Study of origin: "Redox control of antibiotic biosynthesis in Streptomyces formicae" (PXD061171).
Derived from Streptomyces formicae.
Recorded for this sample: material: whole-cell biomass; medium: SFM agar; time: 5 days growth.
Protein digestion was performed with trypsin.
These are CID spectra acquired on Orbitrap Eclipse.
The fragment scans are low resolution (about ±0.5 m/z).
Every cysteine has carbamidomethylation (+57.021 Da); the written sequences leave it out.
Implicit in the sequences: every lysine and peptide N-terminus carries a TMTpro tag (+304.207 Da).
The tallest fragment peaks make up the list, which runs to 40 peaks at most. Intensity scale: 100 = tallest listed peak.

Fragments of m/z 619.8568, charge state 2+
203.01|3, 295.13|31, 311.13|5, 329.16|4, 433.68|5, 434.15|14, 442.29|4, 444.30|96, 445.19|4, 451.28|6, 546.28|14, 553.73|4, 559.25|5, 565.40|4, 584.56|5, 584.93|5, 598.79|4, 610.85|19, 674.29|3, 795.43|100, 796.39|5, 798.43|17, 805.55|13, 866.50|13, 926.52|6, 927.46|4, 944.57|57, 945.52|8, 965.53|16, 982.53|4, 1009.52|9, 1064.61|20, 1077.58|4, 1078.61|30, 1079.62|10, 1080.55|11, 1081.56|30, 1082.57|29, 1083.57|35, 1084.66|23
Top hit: EFVDAVVR, probability 99%
Chemical formula: C50[13C]7H92N12[15N]2O16 | Monoisotopic mass: 1237.6991 Da | Precursor mass error: -0.1 ppm | Matched intensity: 45% | Cleavages seen: 6 of 7 | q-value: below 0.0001 | Stretches of unproven order: F2-V3
Peak assignments:
203.01|3 (none), 295.13|31 (none), 311.13|5 (none), 329.16|4 (none), 433.68|5 (none), 434.15|14 (b1), 442.29|4 (none), 444.30|96 (y4), 445.19|4 (y4 13C), 451.28|6 (none), 546.28|14 (none), 553.73|4 (none), 559.25|5 (y5), 565.40|4 (none), 584.56|5 (none), 584.93|5 (none), 598.79|4 (none), 610.85|19 (precursor-H2O²⁺), 674.29|3 (none), 795.43|100 (b4), 796.39|5 (b4 13C), 798.43|17 (none), 805.55|13 (y7), 866.50|13 (b5), 926.52|6 (none), 927.46|4 (none), 944.57|57 (none), 945.52|8 (none), 965.53|16 (b6), 982.53|4 (none), 1009.52|9 (none), 1064.61|20 (b7), 1077.58|4 (none), 1078.61|30 (none), 1079.62|10 (none), 1080.55|11 (none), 1081.56|30 (none), 1082.57|29 (none), 1083.57|35 (none), 1084.66|23 (none)